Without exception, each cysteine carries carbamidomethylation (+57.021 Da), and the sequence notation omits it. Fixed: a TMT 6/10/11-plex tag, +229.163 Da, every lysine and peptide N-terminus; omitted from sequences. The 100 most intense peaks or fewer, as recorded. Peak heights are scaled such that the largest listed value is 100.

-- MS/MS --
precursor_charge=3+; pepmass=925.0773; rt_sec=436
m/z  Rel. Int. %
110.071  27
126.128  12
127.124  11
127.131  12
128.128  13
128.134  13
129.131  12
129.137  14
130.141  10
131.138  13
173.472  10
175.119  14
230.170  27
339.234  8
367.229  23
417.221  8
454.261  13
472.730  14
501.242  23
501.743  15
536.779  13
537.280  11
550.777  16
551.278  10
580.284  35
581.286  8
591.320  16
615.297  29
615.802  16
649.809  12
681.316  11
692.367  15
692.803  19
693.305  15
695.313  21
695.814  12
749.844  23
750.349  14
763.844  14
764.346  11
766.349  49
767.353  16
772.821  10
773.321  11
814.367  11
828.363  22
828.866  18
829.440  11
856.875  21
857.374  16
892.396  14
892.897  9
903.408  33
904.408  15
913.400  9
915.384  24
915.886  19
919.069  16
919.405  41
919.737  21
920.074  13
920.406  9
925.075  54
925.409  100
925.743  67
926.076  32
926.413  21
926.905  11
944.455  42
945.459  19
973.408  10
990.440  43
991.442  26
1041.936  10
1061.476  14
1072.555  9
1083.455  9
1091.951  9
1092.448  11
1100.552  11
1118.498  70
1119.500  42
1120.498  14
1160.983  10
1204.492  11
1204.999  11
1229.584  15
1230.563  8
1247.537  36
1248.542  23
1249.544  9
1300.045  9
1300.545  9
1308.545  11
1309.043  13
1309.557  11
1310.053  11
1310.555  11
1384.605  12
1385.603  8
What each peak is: 110.071 = imm H, 126.128 = tag reporter, 127.124 = tag reporter, 127.131 = tag reporter, 128.128 = tag reporter, 128.134 = tag reporter, 129.131 = tag reporter, 129.137 = tag reporter, 130.141 = tag reporter, 131.138 = tag reporter, 175.119 = y1, 230.170 = cleaved tag, 339.234 = a1, 367.229 = b1, 417.221 = y4, 454.261 = b2, 472.730 = b6²⁺, 501.242 = b7²⁺, 501.743 = b7²⁺ M+1, 550.777 = b8²⁺, 551.278 = b8²⁺ M+1, 580.284 = y5, 581.286 = y5 M+1, 591.320 = b3, 615.297 = b9²⁺, 615.802 = b9²⁺ M+1, 692.367 = b4, 692.803 = y13²⁺, 693.305 = y13²⁺ M+1, 695.313 = b10²⁺, 695.814 = b10²⁺ M+1, 763.844 = b11²⁺, 764.346 = b11²⁺ M+1, 766.349 = y7, 767.353 = y7 M+1, 772.821 = y14²⁺, 773.321 = y14²⁺ M+1, 828.363 = b12²⁺, 828.866 = b12²⁺ M+1, 856.875 = b13²⁺, 857.374 = b13²⁺ M+1, 892.396 = b14²⁺, 892.897 = b14²⁺ M+1, 903.408 = y8, 904.408 = y8 M+1, 915.384 = y17²⁺, 915.886 = y17²⁺ M+1, 919.069 = precursor-H2O³⁺, 919.405 = precursor-NH3³⁺, 919.737 = precursor-NH3³⁺ M+1, 920.074 = precursor-NH3³⁺ M+2, 920.406 = precursor-NH3³⁺ M+3, 925.075 = precursor³⁺, 925.409 = precursor³⁺ M+1, 925.743 = precursor³⁺ M+2, 926.076 = precursor³⁺ M+3, 944.455 = b6, 945.459 = b6 M+1, 973.408 = y9-NH3, 990.440 = y9, 991.442 = y9 M+1, 1061.476 = y10, 1072.555 = a8, 1091.951 = y20²⁺, 1092.448 = y20²⁺ M+1, 1100.552 = b8, 1118.498 = y11, 1119.500 = y11 M+1, 1120.498 = y11 M+2, 1229.584 = b9, 1247.537 = y12, 1248.542 = y12 M+1, 1249.544 = y12 M+2, 1300.045 = b22²⁺, 1300.545 = b22²⁺ M+1, 1384.605 = y13, 1385.603 = y13 M+1
Assignment: HSHTHDGVECHEGASHGEYGANR [99%]
Modified residues: only the fixed ones
Formula: C110[13C]4H166N39[15N]O40S
Share of listed intensity explained: 85%
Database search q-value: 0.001
Protein: Phospholipase (CTHT_0038480, G0S8L2)
Protein positions: 49-71
Protein's organism: Chaetomium thermophilum
Precursor neutral mass: 2772.210 Da

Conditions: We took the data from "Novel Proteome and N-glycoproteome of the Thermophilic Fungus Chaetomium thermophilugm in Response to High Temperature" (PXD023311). The sample analysed here came from Thermochaetoides thermophila. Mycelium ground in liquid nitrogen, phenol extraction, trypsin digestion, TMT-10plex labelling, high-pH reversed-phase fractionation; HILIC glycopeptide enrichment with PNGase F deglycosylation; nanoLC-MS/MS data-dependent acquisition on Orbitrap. The sample: strain: CGMCC 3.17990; material: mycelium; medium: CCM medium; time: 3 days growth; temperature: 30, 50 and 55 °C mixed in one TMT set; fraction: 4. Digestion: trypsin. Recorded with HCD fragmentation (instrument: Q Exactive Plus).